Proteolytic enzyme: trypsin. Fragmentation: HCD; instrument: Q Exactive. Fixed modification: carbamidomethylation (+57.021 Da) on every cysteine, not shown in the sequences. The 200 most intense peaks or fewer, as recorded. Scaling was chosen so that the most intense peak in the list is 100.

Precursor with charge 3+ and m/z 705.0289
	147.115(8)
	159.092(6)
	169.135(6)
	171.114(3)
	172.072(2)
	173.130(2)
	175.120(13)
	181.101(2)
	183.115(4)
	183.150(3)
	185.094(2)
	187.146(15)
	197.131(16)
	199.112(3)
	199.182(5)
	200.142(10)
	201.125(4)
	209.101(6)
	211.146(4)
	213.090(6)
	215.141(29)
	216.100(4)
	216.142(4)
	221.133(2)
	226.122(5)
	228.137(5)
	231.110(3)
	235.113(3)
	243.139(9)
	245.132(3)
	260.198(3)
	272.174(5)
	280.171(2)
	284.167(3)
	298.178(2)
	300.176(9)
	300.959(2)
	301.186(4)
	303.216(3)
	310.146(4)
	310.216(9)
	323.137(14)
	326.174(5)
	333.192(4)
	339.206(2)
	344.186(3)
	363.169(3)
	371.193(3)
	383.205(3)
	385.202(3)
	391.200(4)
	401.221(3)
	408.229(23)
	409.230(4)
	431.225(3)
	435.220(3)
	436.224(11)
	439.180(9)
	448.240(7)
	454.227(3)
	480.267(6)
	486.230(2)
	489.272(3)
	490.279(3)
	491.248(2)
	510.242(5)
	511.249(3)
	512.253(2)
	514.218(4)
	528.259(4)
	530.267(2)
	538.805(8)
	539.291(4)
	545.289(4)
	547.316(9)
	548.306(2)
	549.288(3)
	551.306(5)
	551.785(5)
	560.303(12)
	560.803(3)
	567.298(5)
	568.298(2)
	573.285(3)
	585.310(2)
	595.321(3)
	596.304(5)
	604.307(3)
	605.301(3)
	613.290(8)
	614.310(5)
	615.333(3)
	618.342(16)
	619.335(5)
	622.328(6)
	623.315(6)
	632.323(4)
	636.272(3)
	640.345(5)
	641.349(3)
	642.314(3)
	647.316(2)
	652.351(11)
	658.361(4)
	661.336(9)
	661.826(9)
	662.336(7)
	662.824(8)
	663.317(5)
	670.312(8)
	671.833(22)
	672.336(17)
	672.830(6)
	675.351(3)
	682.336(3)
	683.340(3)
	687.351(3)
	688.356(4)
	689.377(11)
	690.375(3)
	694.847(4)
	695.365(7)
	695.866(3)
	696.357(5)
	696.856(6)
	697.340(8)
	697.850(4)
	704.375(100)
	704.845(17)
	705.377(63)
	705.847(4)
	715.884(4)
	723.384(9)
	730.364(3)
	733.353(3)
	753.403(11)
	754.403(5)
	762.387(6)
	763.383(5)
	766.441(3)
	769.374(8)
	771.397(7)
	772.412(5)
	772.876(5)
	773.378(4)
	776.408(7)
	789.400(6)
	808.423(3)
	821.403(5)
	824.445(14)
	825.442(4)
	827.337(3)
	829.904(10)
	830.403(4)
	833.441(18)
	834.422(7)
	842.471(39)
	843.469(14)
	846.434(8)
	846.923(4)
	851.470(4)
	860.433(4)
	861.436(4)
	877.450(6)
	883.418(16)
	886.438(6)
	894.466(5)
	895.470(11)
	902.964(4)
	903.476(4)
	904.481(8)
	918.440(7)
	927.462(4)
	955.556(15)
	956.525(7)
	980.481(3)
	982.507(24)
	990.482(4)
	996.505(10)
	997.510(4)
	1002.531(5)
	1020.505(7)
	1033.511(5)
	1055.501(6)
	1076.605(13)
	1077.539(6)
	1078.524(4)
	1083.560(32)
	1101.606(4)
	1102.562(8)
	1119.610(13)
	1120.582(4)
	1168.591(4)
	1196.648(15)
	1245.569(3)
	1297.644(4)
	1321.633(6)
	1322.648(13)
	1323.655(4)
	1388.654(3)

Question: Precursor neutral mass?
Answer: 2112.065 Da [(m/z − 1.00728) × 3].

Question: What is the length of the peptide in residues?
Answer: 19 residues long.

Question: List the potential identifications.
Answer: IWTLEQPPDEAGSAAVCLR (99%)

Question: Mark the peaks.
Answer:
| m/z | ion |
|---|---|
| 159.092 | imm. W |
| 175.120 | y1 |
| 272.174 | a2 |
| 300.176 | b2 |
| 383.205 | b3-H2O |
| 401.221 | b3 |
| 448.240 | y3 |
| 547.316 | y4 |
| 605.301 | y17+++ |
| 618.342 | y5 |
| 663.317 | y13-NH3++ |
| 671.833 | y13++ |
| 672.336 | y13++ isotope |
| 689.377 | y6 |
| 690.375 | y6 isotope |
| 753.403 | b6-H2O |
| 754.403 | b6-H2O isotope |
| 771.397 | b6 |
| 776.408 | y7 |
| 833.441 | y8 |
| 904.481 | y9 |
| 1033.511 | y10 |